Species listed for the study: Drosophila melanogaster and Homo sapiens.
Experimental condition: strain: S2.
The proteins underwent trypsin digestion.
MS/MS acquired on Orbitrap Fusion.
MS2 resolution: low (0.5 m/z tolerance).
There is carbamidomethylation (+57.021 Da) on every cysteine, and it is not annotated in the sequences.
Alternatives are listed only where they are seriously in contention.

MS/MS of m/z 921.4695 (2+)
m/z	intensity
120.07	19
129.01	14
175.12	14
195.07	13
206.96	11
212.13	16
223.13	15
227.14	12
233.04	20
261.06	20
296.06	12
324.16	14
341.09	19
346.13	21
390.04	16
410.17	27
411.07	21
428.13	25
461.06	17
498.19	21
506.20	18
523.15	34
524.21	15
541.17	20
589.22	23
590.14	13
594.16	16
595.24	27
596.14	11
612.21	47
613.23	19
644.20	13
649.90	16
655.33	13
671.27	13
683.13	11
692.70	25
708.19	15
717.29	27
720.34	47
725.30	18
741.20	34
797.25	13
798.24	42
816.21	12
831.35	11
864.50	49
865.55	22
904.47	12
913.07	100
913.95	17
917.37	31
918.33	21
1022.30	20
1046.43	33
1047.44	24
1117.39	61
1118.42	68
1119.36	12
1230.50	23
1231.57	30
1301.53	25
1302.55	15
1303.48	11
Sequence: NPESLALAESIKNEGNR
Chance of being right: 99%
Formula: C76H128N24O29 | Matched intensity: 46% | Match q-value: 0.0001 | Protein match: LD24721p (Sgt, Q9VJD4) | Measured neutral mass: 1840.924 Da | Residues whose order the peaks leave open: S10-I11, N13-E14, G15-N16
Ion assignments:
m/z 175.12: y1
m/z 195.07: b2-NH3
m/z 212.13: b2
m/z 341.09: b3
m/z 346.13: y3
m/z 410.17: b4-H2O
m/z 428.13: b4
m/z 523.15: b5-H2O
m/z 541.17: b5
m/z 589.22: y5
m/z 594.16: b6-H2O
m/z 595.24: b6-NH3
m/z 596.14: b6-NH3 isotope
m/z 612.21: b6
m/z 613.23: b6 isotope
m/z 708.19: b7-NH3
m/z 717.29: y6
m/z 725.30: b7
m/z 864.50: y16++
m/z 917.37: y8
m/z 918.33: y8 isotope
m/z 1046.43: y9
m/z 1047.44: y9 isotope
m/z 1117.39: y10
m/z 1230.50: y11
m/z 1301.53: y12
m/z 1302.55: y12 isotope